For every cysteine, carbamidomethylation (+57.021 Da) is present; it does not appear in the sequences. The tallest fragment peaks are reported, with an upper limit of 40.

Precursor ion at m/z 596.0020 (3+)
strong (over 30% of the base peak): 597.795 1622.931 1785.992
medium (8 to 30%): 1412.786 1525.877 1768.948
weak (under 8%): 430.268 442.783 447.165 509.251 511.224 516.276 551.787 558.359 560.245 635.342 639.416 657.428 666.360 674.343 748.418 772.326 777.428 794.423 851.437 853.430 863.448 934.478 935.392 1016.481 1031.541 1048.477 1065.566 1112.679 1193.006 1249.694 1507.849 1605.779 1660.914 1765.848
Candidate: YPIYHIDNIVKPVSK (99%)
PTMs: none | Elemental formula: C85H132N20O22 | Error: +0.9 ppm | Backbone bonds with an ion: 9 of 14 | Protein match: Phosphoenolpyruvate carboxykinase (ATP) (pckA, Q8X733) | Location: 336-350 | Taxon: Escherichia coli | Residues whose order the peaks leave open: Y4-H5, I6-D7, P12-K15
Assignments: y4 (430.27), y8^2 (442.78), y5 (558.36), y6-H2O (639.42), y6 (657.43), b5 (674.34), b8 (1016.48), y10 (1112.68), y12 (1412.79), y13-H2O (1507.85), y13 (1525.88), y14 (1622.93), p (1785.99)

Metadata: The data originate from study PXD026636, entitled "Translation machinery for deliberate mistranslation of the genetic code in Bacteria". Derived from Escherichia coli. The study examines whether an unusual prolyl-tRNA synthetase isoform (ProRSx) and its tRNA (tRNAProA), found mainly in plant-pathogenic Streptomyces, let cells read GCU alanine codons as proline. A GFP-mCherry reporter protein was purified from Escherichia coli and analysed by mass spectrometry to detect Ala→Pro substitutions. Experimental condition: material: affinity-purified GFP-mCherry reporter protein; extract: trypsin and chymotrypsin digest. Proteolysis was carried out with trypsin. Instrument for these spectra: timsTOF Pro.